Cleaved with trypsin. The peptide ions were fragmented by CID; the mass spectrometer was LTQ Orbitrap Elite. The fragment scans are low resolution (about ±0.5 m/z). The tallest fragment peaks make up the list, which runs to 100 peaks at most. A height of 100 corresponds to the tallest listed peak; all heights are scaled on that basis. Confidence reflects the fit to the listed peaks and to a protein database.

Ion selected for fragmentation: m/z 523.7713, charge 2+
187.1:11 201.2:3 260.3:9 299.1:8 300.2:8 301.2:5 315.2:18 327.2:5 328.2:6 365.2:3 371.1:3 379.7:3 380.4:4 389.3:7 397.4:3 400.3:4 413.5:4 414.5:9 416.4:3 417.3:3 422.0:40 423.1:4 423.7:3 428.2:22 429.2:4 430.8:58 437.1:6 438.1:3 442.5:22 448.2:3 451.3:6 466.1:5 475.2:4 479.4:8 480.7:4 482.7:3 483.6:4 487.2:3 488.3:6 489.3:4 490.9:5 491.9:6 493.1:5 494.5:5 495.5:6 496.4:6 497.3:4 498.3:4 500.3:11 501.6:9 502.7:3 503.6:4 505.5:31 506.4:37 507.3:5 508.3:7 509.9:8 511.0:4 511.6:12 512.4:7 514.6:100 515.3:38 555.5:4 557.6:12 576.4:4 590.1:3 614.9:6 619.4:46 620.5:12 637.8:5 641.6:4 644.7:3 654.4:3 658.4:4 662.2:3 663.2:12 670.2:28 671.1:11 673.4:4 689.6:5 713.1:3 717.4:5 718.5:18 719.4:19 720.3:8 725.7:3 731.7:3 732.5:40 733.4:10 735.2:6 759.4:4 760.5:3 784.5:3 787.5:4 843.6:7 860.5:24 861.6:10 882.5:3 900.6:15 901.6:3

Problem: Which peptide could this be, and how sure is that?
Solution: GEQLTEELK (very strong)

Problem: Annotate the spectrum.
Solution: 187.1 = b(2) | 260.3 = y(2) | 315.2 = b(3) | 389.3 = y(3) | 422.0 = y(7)-H2O++ | 428.2 = b(4) | 429.2 = b(4) isotope | 430.8 = y(7)++ | 500.3 = y(4)-H2O | 514.6 = precursor-H2O++ | 619.4 = y(5) | 620.5 = y(5) isotope | 658.4 = b(6) | 732.5 = y(6) | 733.4 = y(6) isotope | 860.5 = y(7) | 861.6 = y(7) isotope | 882.5 = b(8)-H2O | 900.6 = b(8) | 901.6 = b(8) isotope

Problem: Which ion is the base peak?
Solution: For m/z 514.6, the assignment is precursor-H2O++: the whole peptide after loss of water.